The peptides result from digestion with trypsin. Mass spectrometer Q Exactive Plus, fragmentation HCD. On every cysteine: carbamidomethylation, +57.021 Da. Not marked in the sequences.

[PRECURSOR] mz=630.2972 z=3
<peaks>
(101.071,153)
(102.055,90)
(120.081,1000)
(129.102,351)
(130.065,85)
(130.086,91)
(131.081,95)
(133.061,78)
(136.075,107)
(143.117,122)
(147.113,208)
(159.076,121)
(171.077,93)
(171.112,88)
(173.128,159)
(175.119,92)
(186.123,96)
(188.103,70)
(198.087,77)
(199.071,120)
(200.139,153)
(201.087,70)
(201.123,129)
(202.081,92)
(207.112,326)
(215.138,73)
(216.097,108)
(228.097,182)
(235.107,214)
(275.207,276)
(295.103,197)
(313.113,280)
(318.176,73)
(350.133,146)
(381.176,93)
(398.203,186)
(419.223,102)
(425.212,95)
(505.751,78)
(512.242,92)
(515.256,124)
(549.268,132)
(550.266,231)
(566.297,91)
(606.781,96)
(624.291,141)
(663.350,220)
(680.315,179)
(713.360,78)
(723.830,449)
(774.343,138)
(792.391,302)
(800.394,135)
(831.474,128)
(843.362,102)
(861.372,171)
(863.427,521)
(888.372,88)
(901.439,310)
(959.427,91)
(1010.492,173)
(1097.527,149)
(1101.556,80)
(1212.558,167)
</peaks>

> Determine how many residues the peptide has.
Number of residues: 16.

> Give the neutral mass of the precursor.
(m/z − 1.00728) × 3 = 1887.870 Da.

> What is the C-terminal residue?
Lysine, i.e. K.

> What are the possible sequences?
QSNISFDSFAELCDKK (confident, 99%)

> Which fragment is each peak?
* 147.113 = y1
* 275.207 = y2
* 550.266 = y4
* 663.350 = y5
* 792.391 = y6
* 863.427 = y7
* 1010.492 = y8
* 505.751 = y8^2+
* 1097.527 = y9
* 549.268 = y9^2+
* 1212.558 = y10
* 606.781 = y10^2+
* 680.315 = y11^2+
* 723.830 = y12^2+
* 216.097 = b2
* 129.102 = y1-H2O
* 130.086 = y1-NH3
* 198.087 = b2-H2O
* 199.071 = b2-NH3
* 313.113 = b3-NH3
* 425.212 = b4-H2O
* 512.242 = b5-H2O
* 774.343 = b7-H2O
* 861.372 = b8-H2O
* 101.071 = a1
* 188.103 = a2
* 624.291 = prec-H2O^3+
* 173.128 = int(IS-CO)
* 201.087 = int(AE)
* 201.123 = int(IS)
* 202.081 = int(SN)
* 207.112 = int(SF-CO)
* 235.107 = int(SF)
* 350.133 = int(SFD)
* 102.055 = E immonium
* 120.081 = F immonium

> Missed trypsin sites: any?
The peptide has 1, after K15.

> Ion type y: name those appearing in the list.
y1, y2, y4, y5, y6, y7, y8, y9, y10, y11 and y12.